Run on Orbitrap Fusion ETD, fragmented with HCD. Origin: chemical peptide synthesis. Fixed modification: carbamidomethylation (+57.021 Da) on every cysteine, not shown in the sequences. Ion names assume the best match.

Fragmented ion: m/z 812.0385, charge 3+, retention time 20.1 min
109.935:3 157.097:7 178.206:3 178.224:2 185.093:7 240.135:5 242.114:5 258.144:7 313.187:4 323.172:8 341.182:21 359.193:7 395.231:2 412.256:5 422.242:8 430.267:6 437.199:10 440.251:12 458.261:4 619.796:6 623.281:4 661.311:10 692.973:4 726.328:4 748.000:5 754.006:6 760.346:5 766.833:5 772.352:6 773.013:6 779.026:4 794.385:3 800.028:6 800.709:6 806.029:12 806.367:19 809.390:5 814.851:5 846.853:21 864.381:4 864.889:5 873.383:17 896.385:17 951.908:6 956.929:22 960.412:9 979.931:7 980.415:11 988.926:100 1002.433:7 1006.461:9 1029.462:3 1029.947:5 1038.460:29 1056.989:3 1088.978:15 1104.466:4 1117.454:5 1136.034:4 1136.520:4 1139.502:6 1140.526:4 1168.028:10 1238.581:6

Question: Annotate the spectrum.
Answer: b2+ 157.097, b3-H2O+ 240.135, b3+ 258.144, b4-H2O+ 341.182, b4+ 359.193, a5+ 430.267, y7++ 437.199, b5-H2O+ 440.251, b5+ 458.261, y10++ 623.281, y5+ 661.311, y19+++ 726.328, y13++ 766.833, b15-H2O++ 772.352, y21+++ 779.026, parent-H2O+++ 806.029, parent-NH3+++ 806.367, y7-CH4SO+ 809.390, y14-CH4SO++ 814.851, y14++ 846.853, y15-CH4SO++ 864.381, y15-CH4SO++ isotope 864.889, y7+ 873.383, y15++ 896.385, y16-NH3++ 951.908, y17-CH4SO++ 956.929, y16++ 960.412, y17-H2O++ 979.931, y17-NH3++ 980.415, y17++ 988.926, y8+ 1002.433, y18-CH4SO++ 1006.461, y18-H2O++ 1029.462, y18-NH3++ 1029.947, y18++ 1038.460, y19-CH4SO++ 1056.989, y19++ 1088.978, y9+ 1117.454, y21-CH4SO++ 1136.034, y21-CH4SO++ isotope 1136.520, y20++ 1139.502, y21++ 1168.028

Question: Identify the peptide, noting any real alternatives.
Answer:
  VGTTVGQVCATDKDEPDTM[Oxidation]HTR (prob. 0.99)